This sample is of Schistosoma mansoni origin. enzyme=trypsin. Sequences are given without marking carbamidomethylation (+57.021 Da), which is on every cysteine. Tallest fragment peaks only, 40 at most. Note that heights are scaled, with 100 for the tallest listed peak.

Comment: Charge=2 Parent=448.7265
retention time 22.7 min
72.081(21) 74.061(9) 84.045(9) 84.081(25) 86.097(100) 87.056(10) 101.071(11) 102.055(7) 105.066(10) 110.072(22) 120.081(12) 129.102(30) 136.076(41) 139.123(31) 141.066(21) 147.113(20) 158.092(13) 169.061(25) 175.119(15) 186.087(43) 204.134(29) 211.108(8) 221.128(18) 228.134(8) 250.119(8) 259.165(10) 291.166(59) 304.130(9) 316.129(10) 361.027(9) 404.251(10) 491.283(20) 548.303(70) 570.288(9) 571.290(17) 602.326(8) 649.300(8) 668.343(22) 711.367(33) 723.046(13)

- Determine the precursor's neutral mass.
  Take the m/z, subtract 1.00728, multiply what remains by 2, and you get 895.438 Da.

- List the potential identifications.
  {"ANYGSISGK": 0.99}

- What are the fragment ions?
  y1	147.113
y2	204.134
y3	291.166
y4	404.251
y5	491.283
y6	548.303
y7	711.367
b2	186.087
y1-H2O	129.102
b2-NH3	169.061
a2	158.092
imm. K-NH3	84.081
imm. L/I	86.097
imm. N	87.056
imm. Y	136.076

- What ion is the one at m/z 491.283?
  m/z 491.283 corresponds to y5, i.e. the last 5 residues (SISGK), charge 1+.

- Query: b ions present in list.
  b2.

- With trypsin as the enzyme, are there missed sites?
  Missed cleavages: none.

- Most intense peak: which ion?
  The peak at m/z 86.097 is the ion imm. L/I, which here means the immonium ion of leucine or isoleucine.